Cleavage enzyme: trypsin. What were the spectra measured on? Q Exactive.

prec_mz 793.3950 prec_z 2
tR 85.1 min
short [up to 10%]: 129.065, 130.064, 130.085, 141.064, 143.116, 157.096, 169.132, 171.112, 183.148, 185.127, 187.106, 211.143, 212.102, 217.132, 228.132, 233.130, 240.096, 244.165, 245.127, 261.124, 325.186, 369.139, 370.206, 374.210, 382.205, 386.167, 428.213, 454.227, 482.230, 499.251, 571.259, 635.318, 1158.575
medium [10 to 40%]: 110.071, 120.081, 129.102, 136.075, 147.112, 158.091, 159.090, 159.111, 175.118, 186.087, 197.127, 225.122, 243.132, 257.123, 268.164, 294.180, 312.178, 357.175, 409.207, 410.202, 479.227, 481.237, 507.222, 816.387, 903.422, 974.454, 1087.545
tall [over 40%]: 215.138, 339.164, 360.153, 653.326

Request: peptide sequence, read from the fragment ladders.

Neutral mass 1584.775 Da (precursor m/z 793.3950, 2+).

Reading from the C-terminal end, the y series starts at water plus a proton (19.018):
y1 147.112: +128.094 = K
y2 294.180: +147.068 = F
y3 409.207: +115.027 = D
y5 653.326: +244.119 = a gap that may be F + P, or L/I + M (this step gives no order)
y6 816.387: +163.061 = Y
y7 903.422: +87.035 = S
y8 974.454: +71.032 = A
y9 1087.545: +113.091 = L/I
y10 1158.575: +71.030 = A
From the end of the y ladder to the whole peptide (MH+): 427.21 = a gap, left open

b ions, from the N-terminus, starting at a proton (1.007):
b2 243.132: +242.125 = a gap that may be E + L/I, or K + N (this step gives no order)
b3 357.175: +114.043 = N
b4 428.213: +71.038 = A
b5 499.251: +71.038 = A

Putting the steps together: <gap 242.125>NAALASY<gap 244.119>DFK. This is not a full sequence. Leu and Ile weigh the same, so both are written L.

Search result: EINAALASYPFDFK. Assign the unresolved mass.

- EI: calculated 242.127, observed 242.125
- PF: calculated 244.121, observed 244.119
Its calculated mass is 1584.782 Da, and the precursor gives 1584.775.

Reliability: high, 99%
Peaks accounted for:
ion	m/z
imm F	120.081
y1-18	129.102
y1-17	130.085
imm Y	136.075
y1	147.112
int. NA-28	158.091
int. AL	185.127
int. NA	186.087
a2	215.138
int. PF-28	217.132
b2-18	225.122
int. IN	228.132
int. YP-28	233.130
b2	243.132
int. PF	245.127
int. NAA	257.123
int. YP	261.124
y2	294.180
b3-18	339.164
b3	357.175
int. PFD	360.153
int. INAA	370.206
y3	409.207
b4-18	410.202
b4	428.213
b5-18	481.237
b5	499.251
int. PFDF	507.222
y5-18	635.318
y5	653.326
y6	816.387
y7	903.422
y8	974.454
y9	1087.545
y10	1158.575